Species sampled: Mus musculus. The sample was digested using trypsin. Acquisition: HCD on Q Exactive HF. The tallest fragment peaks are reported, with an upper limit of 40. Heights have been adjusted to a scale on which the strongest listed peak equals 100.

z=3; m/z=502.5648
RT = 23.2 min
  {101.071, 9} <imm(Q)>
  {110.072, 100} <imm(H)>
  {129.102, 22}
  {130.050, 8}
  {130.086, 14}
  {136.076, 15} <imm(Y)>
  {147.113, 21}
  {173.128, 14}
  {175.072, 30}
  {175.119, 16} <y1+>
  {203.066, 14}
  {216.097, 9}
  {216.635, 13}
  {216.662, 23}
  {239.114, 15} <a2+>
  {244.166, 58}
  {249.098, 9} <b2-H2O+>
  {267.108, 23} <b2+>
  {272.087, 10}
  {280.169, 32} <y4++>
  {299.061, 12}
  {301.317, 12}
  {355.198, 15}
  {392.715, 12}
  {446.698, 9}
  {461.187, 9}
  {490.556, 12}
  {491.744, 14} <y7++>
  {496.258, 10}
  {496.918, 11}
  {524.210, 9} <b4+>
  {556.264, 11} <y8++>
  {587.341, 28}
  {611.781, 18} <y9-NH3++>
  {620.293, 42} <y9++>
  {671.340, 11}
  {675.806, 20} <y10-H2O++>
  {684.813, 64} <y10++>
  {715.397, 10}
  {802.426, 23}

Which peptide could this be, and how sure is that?
HEQEYMEVRER, very strong